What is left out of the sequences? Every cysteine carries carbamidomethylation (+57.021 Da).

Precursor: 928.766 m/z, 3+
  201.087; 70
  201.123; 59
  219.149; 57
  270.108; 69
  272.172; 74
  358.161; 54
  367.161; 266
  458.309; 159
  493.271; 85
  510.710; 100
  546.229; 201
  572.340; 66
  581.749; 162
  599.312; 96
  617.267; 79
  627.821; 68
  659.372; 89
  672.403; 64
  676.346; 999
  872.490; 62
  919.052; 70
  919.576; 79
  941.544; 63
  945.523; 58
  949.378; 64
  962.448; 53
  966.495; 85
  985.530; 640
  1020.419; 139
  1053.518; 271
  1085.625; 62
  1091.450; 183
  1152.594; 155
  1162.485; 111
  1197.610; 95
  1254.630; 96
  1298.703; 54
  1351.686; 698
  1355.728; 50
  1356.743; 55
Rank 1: FVDEQ[+0.9840]EEAAAAAAEPGPDPSEVDGLLR
Certainty: high, 90%
Chemical formula: C119H182N30O47
Calculated mass: 2783.2774 Da
Matched intensity: 66%
Bonds covered: 10 of 26
Protein: Actin-related protein 2/3 complex subunit 5-like protein (ARPC5L, Q9BPX5)
Position in protein: 23-49
Species: Homo sapiens
Peak assignments: 201.09 EA internal, 219.15 a2, 270.11 GPD internal, 367.16 PGPD internal, 458.31 y4, 493.27 y9^2+, 599.31 y11^2+, 627.82 y12^2+, 672.40 y6, 676.35 y13^2+, 949.38 b8, 985.53 y9, 1020.42 b9, 1091.45 b10, 1162.49 b11, 1197.61 y11, 1254.63 y12, 1351.69 y13

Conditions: Organism of origin: Homo sapiens. The digesting enzyme was trypsin. For these spectra the fragmentation method was HCD.